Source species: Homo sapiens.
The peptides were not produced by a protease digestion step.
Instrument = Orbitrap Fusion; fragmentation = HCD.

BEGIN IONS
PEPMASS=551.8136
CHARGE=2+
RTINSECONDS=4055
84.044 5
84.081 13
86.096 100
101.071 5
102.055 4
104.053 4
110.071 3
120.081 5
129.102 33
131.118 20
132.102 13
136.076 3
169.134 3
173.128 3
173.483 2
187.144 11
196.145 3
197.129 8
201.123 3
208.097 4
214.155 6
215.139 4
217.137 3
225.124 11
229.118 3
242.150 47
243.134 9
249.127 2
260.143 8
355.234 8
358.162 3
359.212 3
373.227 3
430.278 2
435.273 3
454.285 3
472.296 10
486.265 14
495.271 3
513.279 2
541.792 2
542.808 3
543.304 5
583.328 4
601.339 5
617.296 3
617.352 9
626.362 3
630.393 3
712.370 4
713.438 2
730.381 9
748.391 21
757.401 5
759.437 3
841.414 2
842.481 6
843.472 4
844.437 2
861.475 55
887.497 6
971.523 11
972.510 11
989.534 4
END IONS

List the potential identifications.
IQIMKVEEI, 0.99

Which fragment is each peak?
y1 = 132.102, y5 = 617.352, y6 = 748.391, y7 = 861.475, y8 = 989.534, y8++ = 495.271, b2 = 242.150, b3 = 355.234, b6 = 713.438, b7 = 842.481, b8 = 971.523, y2-H2O = 243.134, y6-H2O = 730.381, y7-H2O = 843.472, y8-NH3 = 972.510, b2-NH3 = 225.124, a2 = 214.155, prec-H2O++ = 542.808, prec-NH3++ = 543.304, internal VE-CO = 201.123, internal VE = 229.118, internal MK = 260.143, internal VEE = 358.162, internal MKV = 359.212, internal IMK = 373.227, internal IMKV = 472.296, imm E-H2O = 84.044, imm K-NH3 = 84.081, imm L/I = 86.096, imm Q = 101.071, imm E = 102.055, imm M = 104.053
Probably mixed in: RLNELMSQI/2 at m/z 552.30, with b4 = 513.279, b5 = 626.362, b6 = 757.401, b7 = 844.437